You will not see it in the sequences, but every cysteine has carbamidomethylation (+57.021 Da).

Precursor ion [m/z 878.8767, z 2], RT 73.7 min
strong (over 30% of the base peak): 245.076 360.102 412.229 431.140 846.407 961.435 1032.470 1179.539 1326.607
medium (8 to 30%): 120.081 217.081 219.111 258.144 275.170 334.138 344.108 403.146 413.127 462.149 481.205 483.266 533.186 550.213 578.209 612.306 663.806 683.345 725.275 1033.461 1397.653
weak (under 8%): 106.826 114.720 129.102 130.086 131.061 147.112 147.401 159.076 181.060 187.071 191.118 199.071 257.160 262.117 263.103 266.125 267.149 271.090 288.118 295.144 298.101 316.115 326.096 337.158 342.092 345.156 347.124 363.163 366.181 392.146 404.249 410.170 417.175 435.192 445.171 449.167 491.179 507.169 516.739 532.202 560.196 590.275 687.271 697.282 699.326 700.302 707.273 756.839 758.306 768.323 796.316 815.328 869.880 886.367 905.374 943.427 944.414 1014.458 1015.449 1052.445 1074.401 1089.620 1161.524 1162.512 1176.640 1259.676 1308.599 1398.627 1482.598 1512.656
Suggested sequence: DEDAFFADYAEAHQK
Match confidence: confident
Lower-ranked matches: none in contention
PTMs: none | Bonds covered: 13 of 14 | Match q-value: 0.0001 | Residues the ladder does not order: D1-E2
Peak identities: 147.112 -> y1; 275.170 -> y2; 412.229 -> y3; 483.266 -> y4; 612.306 -> y5; 683.345 -> y6; 846.407 -> y7; 961.435 -> y8; 1032.470 -> y9; 516.739 -> y9 2+; 1179.539 -> y10; 590.275 -> y10 2+; 1326.607 -> y11; 663.806 -> y11 2+; 1397.653 -> y12; 699.326 -> y12 2+; 756.839 -> y13 2+; 245.076 -> b2; 360.102 -> b3; 431.140 -> b4; 578.209 -> b5; 725.275 -> b6; 796.316 -> b7; 1074.401 -> b9; 129.102 -> y1-H2O; 130.086 -> y1-NH3; 257.160 -> y2-H2O; 258.144 -> y2-NH3; 943.427 -> y8-H2O; 944.414 -> y8-NH3; 1014.458 -> y9-H2O; 1015.449 -> y9-NH3; 1161.524 -> y10-H2O; 1162.512 -> y10-NH3; 1308.599 -> y11-H2O; 342.092 -> b3-H2O; 413.127 -> b4-H2O; 560.196 -> b5-H2O; 217.081 -> a2; 403.146 -> a4; 550.213 -> a5; 697.282 -> a6; 159.076 -> int. DA-CO; 187.071 -> int. DA; 191.118 -> int. AF-CO; 219.111 -> int. AF; 266.125 -> int. HQ; 267.149 -> int. FF-CO; 295.144 -> int. FF; 298.101 -> int. EDA-H2O; 316.115 -> int. EDA; 334.138 -> int. DAF; 337.158 -> int. AHQ; 366.181 -> int. AFF; 481.205 -> int. DAFF; 120.081 -> immonium F

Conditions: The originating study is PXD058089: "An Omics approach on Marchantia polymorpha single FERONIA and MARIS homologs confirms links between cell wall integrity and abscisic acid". Origin (species): Marchantia polymorpha. Recorded for this sample: run type: fraction series; material: thallus with rhizoids; pooled conditions: Tak-1, Tak-2, Mpfer-1, Mpmri-1; extract: strong cation exchange fractionation; fraction: SCX fraction 6. The protein sample was treated with trypsin for digestion. The fragmentation method was HCD, and the measurements were made on Q Exactive Plus.